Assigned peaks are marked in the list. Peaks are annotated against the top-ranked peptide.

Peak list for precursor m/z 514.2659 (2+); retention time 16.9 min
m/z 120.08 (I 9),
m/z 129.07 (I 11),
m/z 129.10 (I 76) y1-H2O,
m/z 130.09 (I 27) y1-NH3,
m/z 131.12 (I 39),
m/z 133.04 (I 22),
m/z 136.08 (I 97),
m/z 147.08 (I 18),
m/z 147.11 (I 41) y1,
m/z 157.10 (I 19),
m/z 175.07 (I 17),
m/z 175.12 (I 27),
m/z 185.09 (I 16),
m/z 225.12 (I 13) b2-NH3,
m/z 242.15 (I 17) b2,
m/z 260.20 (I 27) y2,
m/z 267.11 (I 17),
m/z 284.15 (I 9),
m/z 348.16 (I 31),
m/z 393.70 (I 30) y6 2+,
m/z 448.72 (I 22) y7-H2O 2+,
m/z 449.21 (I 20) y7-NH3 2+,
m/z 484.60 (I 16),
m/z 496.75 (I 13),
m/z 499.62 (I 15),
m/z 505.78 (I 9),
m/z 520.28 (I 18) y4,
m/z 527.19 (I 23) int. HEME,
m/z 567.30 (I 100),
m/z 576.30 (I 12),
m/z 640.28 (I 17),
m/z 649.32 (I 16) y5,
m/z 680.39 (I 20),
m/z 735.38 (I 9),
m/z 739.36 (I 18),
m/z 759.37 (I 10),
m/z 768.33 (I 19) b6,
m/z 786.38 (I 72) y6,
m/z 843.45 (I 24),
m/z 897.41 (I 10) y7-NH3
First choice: LQHEMELK
Conf.: 99%
Competing matches: none in contention
PTMs: none
Elemental formula: C44H74N12O14S
Monoisotopic mass: 1026.5168 Da
Mass error: +0.4 ppm
From protein: Ninein (NIN, Q8N4C6)
Taxon: Homo sapiens
Residues the ladder does not order: L1-Q2, M5-E6

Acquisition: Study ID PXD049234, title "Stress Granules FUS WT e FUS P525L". Biological source: Homo sapiens. Arsenite-induced stress granules enriched by mild lysis and differential centrifugation, immunoprecipitated via GFP-G3BP1 on magnetic beads; on-bead reduction, alkylation, digestion, desalting; LC-MS/MS on Orbitrap Exploris 480, positive ESI. Sample conditions: material: stress granule immunoprecipitate; genotype: FUS wild type; treatment: anti-GFP pull-down (GFP-G3BP1); stress: sodium arsenite 0.5 mM. Digestion was done with trypsin. Spectra were recorded on Orbitrap Exploris 480 using HCD fragmentation.